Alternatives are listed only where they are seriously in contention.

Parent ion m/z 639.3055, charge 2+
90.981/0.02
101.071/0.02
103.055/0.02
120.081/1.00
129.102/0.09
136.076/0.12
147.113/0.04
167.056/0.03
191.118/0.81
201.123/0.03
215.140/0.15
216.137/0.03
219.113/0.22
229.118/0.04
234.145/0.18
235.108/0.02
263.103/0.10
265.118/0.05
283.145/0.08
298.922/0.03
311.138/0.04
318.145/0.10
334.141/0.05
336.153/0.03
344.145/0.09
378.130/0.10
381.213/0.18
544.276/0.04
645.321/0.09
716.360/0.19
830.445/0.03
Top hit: AFDDIATYFSK [99%]
Mods: none
Monoisotopic mass: 1276.5976 Da
Matched intensity: 92%
Cleavages seen: 8 of 10
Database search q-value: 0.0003
From protein: Protein SSX1 (SSX1, Q16384)
Precursor neutral mass: 1276.596 Da
Order taken from the database: A1-F2, D4-I5
Peak identities: 147.113 y1, 234.145 y2, 381.213 y3, 544.276 y4, 645.321 y5, 716.360 y6, 219.113 b2, 334.141 b3, 129.102 y1-18, 216.137 y2-18, 191.118 a2, 201.123 DI-28 internal, 229.118 DI internal, 235.108 FS internal, 263.103 FD internal, 265.118 TY internal, 283.145 YF-28 internal, 311.138 YF internal, 318.145 ATY-18 internal, 336.153 ATY internal, 344.145 DDI internal, 378.130 FDD internal, 120.081 Imm-F, 136.076 Imm-Y

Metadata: Organism: Homo sapiens. Conditions of this sample: material: nuclear extract of leukemia cells; treatment: anti-BRD4 pull-down; extract: BRD4 immunopurification, on-bead digest. The digestion used trypsin. Spectra were acquired by HCD fragmentation; the instrument was Q Exactive.